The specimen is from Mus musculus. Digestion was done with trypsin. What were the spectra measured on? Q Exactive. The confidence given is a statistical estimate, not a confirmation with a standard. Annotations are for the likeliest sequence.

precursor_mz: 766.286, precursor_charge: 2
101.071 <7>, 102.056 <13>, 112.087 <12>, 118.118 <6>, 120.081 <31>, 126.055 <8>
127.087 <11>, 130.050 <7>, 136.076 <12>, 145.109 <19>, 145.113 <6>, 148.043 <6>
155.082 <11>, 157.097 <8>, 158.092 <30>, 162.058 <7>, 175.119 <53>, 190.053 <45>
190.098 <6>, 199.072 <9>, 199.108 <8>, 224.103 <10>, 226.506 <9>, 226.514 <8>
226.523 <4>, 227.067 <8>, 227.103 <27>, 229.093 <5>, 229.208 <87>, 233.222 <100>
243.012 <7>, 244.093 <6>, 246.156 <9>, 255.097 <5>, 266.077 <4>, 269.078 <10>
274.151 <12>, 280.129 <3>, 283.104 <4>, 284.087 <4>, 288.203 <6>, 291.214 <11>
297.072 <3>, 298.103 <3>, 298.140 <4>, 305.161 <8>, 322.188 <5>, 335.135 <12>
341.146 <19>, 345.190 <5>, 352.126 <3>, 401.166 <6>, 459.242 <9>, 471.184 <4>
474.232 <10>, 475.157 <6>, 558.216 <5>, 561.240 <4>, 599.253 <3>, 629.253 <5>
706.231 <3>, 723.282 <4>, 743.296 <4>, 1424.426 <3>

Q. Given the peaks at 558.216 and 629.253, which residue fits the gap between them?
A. Difference 71.037, in line with alanine (A) (residue mass 71.037).

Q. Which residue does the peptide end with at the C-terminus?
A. It is arginine (R).

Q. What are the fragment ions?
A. 175.119 y1 +R, 322.188 y2 +F, 471.184 y3 +C[Methylthio], 558.216 y4 +S, 629.253 y5 +A, 743.296 y6 +N, 190.053 b1 +[Acetyl]-M[Oxidation], 158.092 y1-NH3, 305.161 y2-NH3, 255.097 b2-CH4SO, 162.058 a1, 102.056 imm E, 112.087 imm R-NH3, 120.081 imm F

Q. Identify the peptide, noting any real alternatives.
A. [Acetyl]-M[Oxidation]EDGPSNNASC[Methylthio]FR (prob. 98%)

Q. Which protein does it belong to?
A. Isoform 3 of cAMP and cAMP-inhibited cGMP 3',5'-cyclic phosphodiesterase 10A (Pde10a, Q8CA95-3), residues 1 to 13 (other genes whose proteins hold it: 1).

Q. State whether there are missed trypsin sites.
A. Zero.

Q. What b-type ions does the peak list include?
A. b1.